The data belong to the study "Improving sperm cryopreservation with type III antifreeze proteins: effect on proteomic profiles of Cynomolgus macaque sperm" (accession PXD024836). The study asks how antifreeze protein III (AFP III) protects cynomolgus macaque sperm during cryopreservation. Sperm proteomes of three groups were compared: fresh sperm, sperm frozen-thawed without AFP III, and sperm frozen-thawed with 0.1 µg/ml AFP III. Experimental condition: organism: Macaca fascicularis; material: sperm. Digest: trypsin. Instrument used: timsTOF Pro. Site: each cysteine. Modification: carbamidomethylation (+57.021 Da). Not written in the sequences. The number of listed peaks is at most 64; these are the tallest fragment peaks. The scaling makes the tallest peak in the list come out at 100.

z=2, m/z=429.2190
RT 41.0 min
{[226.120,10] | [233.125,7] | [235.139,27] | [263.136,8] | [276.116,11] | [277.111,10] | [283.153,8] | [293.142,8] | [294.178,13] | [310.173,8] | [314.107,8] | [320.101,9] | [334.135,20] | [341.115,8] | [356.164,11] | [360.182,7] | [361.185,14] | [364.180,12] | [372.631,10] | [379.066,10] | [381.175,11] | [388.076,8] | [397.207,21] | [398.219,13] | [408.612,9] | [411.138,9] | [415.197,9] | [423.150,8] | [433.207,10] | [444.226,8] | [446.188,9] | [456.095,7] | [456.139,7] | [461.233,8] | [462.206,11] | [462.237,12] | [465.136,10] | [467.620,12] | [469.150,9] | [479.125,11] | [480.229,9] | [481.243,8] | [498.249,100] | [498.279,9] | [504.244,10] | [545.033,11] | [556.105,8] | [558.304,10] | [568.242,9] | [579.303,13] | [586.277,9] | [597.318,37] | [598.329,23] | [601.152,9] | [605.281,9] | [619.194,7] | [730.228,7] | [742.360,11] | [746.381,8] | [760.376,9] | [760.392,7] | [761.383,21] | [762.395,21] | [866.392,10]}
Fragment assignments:
- a_2+, 233.125
- y_2-NH3+, 293.142
- y_2+, 310.173
- b_3+, 360.182
- int. YVT, 364.180
- y_3+, 397.207
- b_4+, 461.233
- y_4+, 498.249
- y_5-H2O+, 579.303
- y_5+, 597.318
- y_6-H2O+, 742.360
- y_6+, 760.392
Plausible peptides: {"PYVTSYK": "high, 98%"}
PTMs: none
Theoretical neutral mass: 856.4331 Da
Mass error: -11.2 ppm
Cleavages seen: 5 of 6
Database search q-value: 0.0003
Measured neutral mass: 856.423 Da
Specificity: one end was not made by the enzyme